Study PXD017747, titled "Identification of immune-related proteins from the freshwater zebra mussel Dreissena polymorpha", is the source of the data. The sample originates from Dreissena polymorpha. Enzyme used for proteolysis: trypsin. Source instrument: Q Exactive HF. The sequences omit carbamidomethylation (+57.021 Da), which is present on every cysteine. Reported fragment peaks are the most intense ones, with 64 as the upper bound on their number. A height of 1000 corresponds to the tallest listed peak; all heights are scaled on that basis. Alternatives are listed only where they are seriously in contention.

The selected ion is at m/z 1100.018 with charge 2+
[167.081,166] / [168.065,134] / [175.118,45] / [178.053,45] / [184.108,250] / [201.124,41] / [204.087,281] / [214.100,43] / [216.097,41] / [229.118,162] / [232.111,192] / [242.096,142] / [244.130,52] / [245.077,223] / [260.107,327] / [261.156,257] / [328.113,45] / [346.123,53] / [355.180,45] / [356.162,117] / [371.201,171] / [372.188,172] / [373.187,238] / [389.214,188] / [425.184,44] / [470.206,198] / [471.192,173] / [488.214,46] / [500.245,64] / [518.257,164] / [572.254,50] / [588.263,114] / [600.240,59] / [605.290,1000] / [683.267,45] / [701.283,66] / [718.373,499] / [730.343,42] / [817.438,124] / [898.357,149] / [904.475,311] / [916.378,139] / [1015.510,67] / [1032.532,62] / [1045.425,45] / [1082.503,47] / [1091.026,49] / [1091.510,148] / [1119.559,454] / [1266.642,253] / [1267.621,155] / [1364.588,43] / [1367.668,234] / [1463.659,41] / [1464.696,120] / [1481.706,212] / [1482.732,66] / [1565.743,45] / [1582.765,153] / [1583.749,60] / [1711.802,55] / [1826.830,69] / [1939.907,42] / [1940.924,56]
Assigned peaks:
y2 +NK 261.16
y3 +Q 389.21
y4 +E 518.26
y5 +S 605.29
y6 +I 718.37
y7 +V 817.44
y8 +S 904.48
y9 +Q 1032.53
y10 +S 1119.56
y11 +F 1266.64
y12 +T 1367.67
y13 +N 1481.71
y14 +T 1582.77
y15 +E 1711.80
y16 +D 1826.83
y17 +L 1939.91
b2 +QM 260.11
b3 +L 373.19
b4 +D 488.21
y2-NH3 244.13
y3-H2O 371.20
y3-NH3 372.19
y4-H2O 500.25
y5-NH3 588.26
y9-NH3 1015.51
y13-NH3 1464.70
y14-NH3 1565.74
b2-H2O 242.10
b3-H2O 355.18
b3-NH3 356.16
b4-H2O 470.21
b4-NH3 471.19
b5-NH3 600.24
b6-NH3 701.28
b8-NH3 916.38
b12-H2O 1364.59
b13-H2O 1463.66
a2 232.11
precursor-H2O^2+ 1091.03
precursor-NH3^2+ 1091.51
int IS 201.12
int TN 216.10
int LD 229.12
int DE 245.08
int DET-H2O 328.11
int DET 346.12
y17 M+1 1940.92
Sequence: QMLDETNTFSQSVISEQNK (confidence 99%)
Modified residues: none
Monoisotopic mass: 2198.0161 Da
Cleavages seen: 16 of 18
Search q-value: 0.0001